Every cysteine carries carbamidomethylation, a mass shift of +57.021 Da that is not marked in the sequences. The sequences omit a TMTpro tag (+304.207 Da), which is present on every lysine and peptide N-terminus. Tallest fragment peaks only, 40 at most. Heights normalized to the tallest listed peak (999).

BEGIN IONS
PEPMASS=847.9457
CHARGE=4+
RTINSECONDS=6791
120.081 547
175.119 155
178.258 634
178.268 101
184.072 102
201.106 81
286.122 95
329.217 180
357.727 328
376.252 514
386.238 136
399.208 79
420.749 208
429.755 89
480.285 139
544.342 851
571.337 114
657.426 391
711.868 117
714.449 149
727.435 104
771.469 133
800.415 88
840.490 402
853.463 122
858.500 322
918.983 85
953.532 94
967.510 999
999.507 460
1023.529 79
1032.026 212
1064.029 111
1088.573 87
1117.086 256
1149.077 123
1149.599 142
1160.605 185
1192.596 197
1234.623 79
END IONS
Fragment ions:
F immonium	120.081
y1	175.119
int. PMG	286.122
b1	376.252
int. PMGL	399.208
b3	544.342
y4	571.337
b4	657.426
b5	714.449
y5	727.435
b6	771.469
y12++	800.415
b7-H2O	840.490
b7	858.500
y7	953.532
y16-CH4SO++	967.510
y16++	999.507
y17-CH4SO++	1032.026
y17++	1064.029
y19-CH4SO++	1117.086
y19++	1149.077
y20-CH4SO++	1160.605
y20++	1192.596
Best candidate: APALGGSFSGLEPMGLLWAM[+15.9949]EPERPLWR 0.75; alternatively APALGGSFSGLEPM[+15.9949]GLLWAMEPERPLWR 0.25
These differ only in where the modification sits.
Organism: Mus musculus

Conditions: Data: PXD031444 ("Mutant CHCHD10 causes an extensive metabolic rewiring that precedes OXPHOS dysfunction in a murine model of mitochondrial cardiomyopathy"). Sample organism: Mus musculus. Sample details: material: heart. enzyme=trypsin. Spectra from Orbitrap Fusion Lumos, fragmentation method HCD.